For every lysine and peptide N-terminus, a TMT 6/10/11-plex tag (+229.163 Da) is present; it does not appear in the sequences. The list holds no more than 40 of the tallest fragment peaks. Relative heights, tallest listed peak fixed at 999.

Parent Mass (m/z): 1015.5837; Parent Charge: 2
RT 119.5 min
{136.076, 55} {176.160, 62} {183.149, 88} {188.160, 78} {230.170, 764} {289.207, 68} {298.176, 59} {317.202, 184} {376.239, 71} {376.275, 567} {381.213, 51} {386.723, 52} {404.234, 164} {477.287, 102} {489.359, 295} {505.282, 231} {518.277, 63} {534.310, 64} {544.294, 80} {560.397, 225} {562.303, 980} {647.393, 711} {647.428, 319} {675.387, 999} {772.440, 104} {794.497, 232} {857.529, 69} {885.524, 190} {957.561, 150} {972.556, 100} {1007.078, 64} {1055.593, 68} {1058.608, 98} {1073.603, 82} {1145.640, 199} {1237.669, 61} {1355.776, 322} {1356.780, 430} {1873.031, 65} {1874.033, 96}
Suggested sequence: SSTGLPISTYFSALK
Reliability: very strong
Other possibilities: none
Elemental formula: C88[13C]8H154N18[15N]2O27
Monoisotopic mass: 2029.1501 Da
Mass error: +1.3 ppm
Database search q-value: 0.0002
Protein match: glycerol kinase (Gk2, Q961K9)
Order not shown by the fragments: none
Identified fragments: 136.076 Y immonium, 230.170 whole tag, 289.207 a1, 298.176 internal PIS, 317.202 b1, 376.239 a2, 376.275 y1, 404.234 b2, 477.287 a3, 489.359 y2, 505.282 b3, 534.310 a4, 544.294 b4-H2O, 560.397 y3, 562.303 b4, 647.393 a5, 647.428 y4, 675.387 b5, 772.440 b6, 794.497 y5, 857.529 a7, 885.524 b7, 957.561 y6, 972.556 b8, 1055.593 b9-H2O, 1058.608 y7, 1073.603 b9, 1145.640 y8, 1355.776 y10, 1356.780 y10 isotope

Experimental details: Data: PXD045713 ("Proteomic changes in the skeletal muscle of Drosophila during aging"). The biological material was derived from Drosophila melanogaster. Recorded for this sample: run type: fraction series; strain: w1118; material: thorax (skeletal muscle), male; mixed conditions: age 1 week and 8 weeks; fraction: 13. The peptides result from digestion with trypsin. How were the spectra acquired? On Orbitrap Fusion, using HCD.